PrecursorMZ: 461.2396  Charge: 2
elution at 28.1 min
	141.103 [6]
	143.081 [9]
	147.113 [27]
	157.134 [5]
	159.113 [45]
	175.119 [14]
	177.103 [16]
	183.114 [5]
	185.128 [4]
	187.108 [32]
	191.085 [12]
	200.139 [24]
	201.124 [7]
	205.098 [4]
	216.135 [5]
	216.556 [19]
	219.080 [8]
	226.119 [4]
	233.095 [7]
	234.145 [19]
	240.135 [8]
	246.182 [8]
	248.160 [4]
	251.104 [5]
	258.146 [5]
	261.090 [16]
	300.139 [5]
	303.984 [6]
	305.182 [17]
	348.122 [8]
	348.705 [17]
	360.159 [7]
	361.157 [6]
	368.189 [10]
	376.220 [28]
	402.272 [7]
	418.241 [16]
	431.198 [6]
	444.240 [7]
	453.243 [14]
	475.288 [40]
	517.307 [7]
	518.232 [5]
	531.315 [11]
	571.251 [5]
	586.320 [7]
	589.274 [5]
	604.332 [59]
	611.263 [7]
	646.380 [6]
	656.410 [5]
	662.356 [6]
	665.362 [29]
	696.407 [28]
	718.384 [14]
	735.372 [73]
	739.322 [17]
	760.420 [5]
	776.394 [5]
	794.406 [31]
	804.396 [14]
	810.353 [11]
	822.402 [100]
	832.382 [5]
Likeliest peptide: VSMEVAASK (99%)
Modified residues: none; Molecular formula: C38H68N10O14S; Theoretical neutral mass: 920.4637 Da; Mass error: +1.0 ppm; Cleavages seen: 8 of 8; Taxon: Bos taurus; Precursor neutral mass: 920.465 Da
Fragment annotation:
  147.113 y1
  234.145 y2
  305.182 y3
  376.220 y4
  475.288 y5
  604.332 y6
  735.372 y7
  368.189 y7^2+
  822.402 y8
  187.108 b2
  216.135 y2-H2O
  586.320 y6-H2O
  804.396 y8-H2O
  300.139 b3-H2O
  159.113 a2
  143.081 internal AA
  191.085 internal SM-CO
  219.080 internal SM
  233.095 internal ME-CO
  261.090 internal ME
  348.122 internal SME
  360.159 internal MEV
  431.198 internal MEVA

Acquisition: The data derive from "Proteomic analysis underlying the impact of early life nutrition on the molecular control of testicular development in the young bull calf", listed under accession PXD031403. Sample source (organism): Bos taurus. Experimental condition: material: testes parenchyma. The digestion used trypsin. MS/MS on Q Exactive, fragmentation by HCD.